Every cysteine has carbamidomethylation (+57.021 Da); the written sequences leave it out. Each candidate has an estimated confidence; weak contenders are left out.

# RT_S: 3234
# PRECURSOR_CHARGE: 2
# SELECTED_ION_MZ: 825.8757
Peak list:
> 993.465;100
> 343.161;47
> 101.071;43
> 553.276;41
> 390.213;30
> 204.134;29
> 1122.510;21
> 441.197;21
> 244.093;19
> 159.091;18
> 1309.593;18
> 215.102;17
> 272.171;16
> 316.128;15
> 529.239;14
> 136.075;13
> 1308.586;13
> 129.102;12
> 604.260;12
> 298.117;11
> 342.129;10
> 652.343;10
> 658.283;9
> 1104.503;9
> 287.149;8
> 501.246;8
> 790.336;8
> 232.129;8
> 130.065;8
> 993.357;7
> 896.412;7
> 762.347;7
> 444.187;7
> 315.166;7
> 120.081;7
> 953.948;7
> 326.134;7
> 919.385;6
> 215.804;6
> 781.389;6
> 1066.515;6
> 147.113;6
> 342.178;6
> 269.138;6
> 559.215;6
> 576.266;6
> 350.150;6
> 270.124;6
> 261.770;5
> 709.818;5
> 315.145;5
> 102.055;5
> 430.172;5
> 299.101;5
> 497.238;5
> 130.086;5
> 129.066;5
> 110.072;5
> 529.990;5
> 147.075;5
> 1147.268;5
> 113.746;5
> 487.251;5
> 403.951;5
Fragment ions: 101.071 [imm(Q)]; 102.055 [imm(E)]; 129.102 [y1-H2O]; 130.086 [y1-NH3]; 136.075 [imm(Y)]; 147.113 [y1]; 159.091 [imm(W)]; 204.134 [y2]; 215.102 [b2]; 244.093 [DQ internal]; 287.149 [QW-CO internal]; 298.117 [WE-H2O internal]; 315.145 [QW internal]; 315.166 [a3]; 316.128 [WE internal]; 326.134 [b3-NH3]; 342.129 [EPD internal]; 343.161 [b3]; 350.150 [YW internal]; 390.213 [y3]; 430.172 [DQW internal]; 441.197 [PDEV internal]; 444.187 [QWE internal]; 497.238 [y8^2+]; 501.246 [a4]; 529.239 [b4]; 553.276 [y4]; 559.215 [DQWE internal]; 604.260 [PDEVY internal]; 652.343 [y5]; 658.283 [b5]; 709.818 [y11-H2O^2+]; 781.389 [y6]; 790.336 [PDEVYW internal]; 896.412 [y7]; 993.465 [y8]; 1104.503 [y9-H2O]; 1122.510 [y9]; 1308.586 [y10]; 1309.593 [y10 iso1]
Top candidate: VDQWEPDEVYWGK (confidence 0.99)
Molecular formula: C77H103N17O24
Monoisotopic mass: 1649.7362 Da
Error: +0.4 ppm
Explained intensity: 81%
Organism: Mycobacterium tuberculosis

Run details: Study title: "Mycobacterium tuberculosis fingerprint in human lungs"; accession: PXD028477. Organisms in this study: Homo sapiens and Mycobacterium tuberculosis H37Rv. Recorded for this sample: material: exhaled breath condensate; extract: total protein, trypsin digest. The peptides come from proteins digested with trypsin. Acquisition was done on Q Exactive HF-X.